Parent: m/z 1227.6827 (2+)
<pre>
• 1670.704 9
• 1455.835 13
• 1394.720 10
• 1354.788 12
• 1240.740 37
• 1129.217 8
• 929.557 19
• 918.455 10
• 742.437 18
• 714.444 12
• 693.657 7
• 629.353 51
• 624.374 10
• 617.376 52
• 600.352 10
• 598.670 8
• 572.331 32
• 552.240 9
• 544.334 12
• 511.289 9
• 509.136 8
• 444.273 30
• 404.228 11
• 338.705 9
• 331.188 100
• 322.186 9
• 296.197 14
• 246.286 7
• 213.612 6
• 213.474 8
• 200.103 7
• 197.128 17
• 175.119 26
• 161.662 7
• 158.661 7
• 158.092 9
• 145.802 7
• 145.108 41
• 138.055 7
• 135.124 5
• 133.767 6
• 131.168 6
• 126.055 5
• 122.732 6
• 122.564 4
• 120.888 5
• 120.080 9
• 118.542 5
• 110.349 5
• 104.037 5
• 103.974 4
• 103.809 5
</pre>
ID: [iTRAQ4plex]-WIQGLQETNPTLAQIPVVFR
Estimated confidence: very strong, 99%
Runners-up: none
Modified residues: an iTRAQ 4-plex tag on the N-terminus | Backbone bonds with an ion: 12 of 19 | Organism: Mus musculus | Observed mass: 2453.351 Da
Peaks accounted for: 120.080 immonium F, 145.108 intact tag, 158.092 y1-NH3, 175.119 y1, 197.128 int(PV), 200.103 int(AQ), 296.197 int(PVV), 322.186 y2, 331.188 b1, 404.228 y3-NH3, 444.273 b2, 511.289 int(PTLAQ), 544.334 a3, 572.331 b3, 600.352 y5-NH3, 617.376 y5, 624.374 int(PTLAQI), 629.353 b4, 714.444 a5, 742.437 b5, 929.557 y8, 1240.740 y11, 1354.788 y12, 1394.720 b11-H2O, 1455.835 y13

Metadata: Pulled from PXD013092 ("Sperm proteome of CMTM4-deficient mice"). Sample origin: Mus musculus. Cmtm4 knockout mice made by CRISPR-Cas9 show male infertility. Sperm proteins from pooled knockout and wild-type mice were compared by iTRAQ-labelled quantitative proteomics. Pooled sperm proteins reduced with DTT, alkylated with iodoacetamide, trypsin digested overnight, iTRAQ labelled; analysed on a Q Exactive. Recorded for this sample: material: sperm; itraq mix: Cmtm4 knockout and wild type. Cleavage enzyme: trypsin. The mass spectrometer was Q Exactive.